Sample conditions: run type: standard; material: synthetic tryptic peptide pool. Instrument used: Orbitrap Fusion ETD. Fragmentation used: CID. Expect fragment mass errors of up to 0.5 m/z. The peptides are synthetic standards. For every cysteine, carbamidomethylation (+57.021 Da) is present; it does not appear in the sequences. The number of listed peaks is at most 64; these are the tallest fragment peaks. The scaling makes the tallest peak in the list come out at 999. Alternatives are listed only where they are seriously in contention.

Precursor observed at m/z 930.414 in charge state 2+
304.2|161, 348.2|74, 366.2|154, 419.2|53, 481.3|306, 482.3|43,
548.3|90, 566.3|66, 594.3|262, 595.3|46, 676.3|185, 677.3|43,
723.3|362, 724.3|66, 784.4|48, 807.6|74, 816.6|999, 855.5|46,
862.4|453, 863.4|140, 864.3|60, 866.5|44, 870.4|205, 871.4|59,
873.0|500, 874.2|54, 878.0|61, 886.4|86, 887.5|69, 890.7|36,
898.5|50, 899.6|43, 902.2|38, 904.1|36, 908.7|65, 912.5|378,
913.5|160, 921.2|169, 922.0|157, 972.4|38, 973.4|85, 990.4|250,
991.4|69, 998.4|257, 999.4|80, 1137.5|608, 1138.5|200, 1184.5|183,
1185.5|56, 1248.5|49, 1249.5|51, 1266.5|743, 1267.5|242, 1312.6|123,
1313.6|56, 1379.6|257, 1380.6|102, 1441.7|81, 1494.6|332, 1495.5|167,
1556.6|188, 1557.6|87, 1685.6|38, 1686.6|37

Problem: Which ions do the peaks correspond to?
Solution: 304.2 is y2, 419.2 is y3, 548.3 is y4, 676.3 is y5, 862.4 is y6, 990.4 is y7, 1137.5 is y8, 1266.5 is y9, 1379.6 is y10, 1494.6 is y11, 816.6 is y12^2, 873.0 is y13^2, 366.2 is b3, 481.3 is b4, 594.3 is b5, 723.3 is b6, 870.4 is b7, 998.4 is b8, 1184.5 is b9, 1312.6 is b10, 1441.7 is b11, 1556.6 is b12, 1685.6 is b13, 972.4 is y7-18, 973.4 is y7-17, 1248.5 is y9-18, 1249.5 is y9-17, 348.2 is b3-18, 566.3 is a5, 921.2 is p-18^2, 482.3 is b4 13C, 595.3 is b5 13C, 677.3 is y5 13C, 724.3 is b6 13C, 863.4 is y6 13C, 871.4 is b7 13C, 991.4 is y7 13C, 999.4 is b8 13C, 1138.5 is y8 13C, 1185.5 is b9 13C, 1267.5 is y9 13C, 1313.6 is b10 13C, 1380.6 is y10 13C, 1495.5 is y11 13C, 1557.6 is b12 13C, 1686.6 is b13 13C

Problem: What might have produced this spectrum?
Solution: DIHDIEFQWQEDER (very high)